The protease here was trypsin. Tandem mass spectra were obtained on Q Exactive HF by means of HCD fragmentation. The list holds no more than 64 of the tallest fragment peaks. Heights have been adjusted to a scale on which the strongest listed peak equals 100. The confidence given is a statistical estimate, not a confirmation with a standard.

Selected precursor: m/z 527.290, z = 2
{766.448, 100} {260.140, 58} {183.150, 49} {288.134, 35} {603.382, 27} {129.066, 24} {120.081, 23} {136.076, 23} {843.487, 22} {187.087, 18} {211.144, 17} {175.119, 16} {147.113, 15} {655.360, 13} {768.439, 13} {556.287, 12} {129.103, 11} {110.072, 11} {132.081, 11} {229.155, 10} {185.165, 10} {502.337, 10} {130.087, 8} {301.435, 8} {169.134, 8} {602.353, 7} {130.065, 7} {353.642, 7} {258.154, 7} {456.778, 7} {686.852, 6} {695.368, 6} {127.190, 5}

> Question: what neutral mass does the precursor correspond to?
In daltons, 1052.565, from (m/z − 1.00728) × 2.

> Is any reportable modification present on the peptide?
No.

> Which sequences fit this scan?
TWYTLTLR
Confidence: 0.95

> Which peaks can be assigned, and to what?
136.076: Imm-Y
175.119: y1
260.140: a2
288.134: b2
502.337: y4
603.382: y5
766.448: y6

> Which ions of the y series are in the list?
y1, y4, y5 and y6.

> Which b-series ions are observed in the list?
b2.